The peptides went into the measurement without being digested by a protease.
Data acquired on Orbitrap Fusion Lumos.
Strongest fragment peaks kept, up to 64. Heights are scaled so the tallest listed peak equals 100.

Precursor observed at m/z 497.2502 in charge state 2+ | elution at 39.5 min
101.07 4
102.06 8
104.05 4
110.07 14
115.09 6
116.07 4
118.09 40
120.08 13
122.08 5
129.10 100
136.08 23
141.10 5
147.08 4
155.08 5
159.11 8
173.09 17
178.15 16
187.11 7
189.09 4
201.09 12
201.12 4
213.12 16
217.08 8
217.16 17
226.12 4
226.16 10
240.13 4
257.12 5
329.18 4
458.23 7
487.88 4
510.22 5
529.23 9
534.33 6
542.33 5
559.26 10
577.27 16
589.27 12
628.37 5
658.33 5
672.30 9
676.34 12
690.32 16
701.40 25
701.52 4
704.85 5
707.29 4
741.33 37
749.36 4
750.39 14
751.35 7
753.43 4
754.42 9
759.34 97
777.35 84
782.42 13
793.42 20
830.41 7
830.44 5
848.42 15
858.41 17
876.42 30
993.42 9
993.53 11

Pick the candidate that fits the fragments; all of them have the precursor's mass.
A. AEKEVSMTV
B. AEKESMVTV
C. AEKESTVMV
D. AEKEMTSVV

D - AEKEMTSVV. Counting the matched b and y ions gives 6 for A, 6 for B, 6 for C and 10 for D.

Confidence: 0.99
Interpreted peaks:
102.06,immonium E
104.05,immonium M
118.09,y1
159.11,internal SV-CO
173.09,a2
187.11,internal SV
189.09,internal TS
201.09,b2
217.16,y2
329.18,b3
458.23,b4
589.27,b5
672.30,b6-H2O
690.32,b6
749.36,a7
759.34,b7-H2O
777.35,b7
793.42,y7
848.42,a8
858.41,b8-H2O
876.42,b8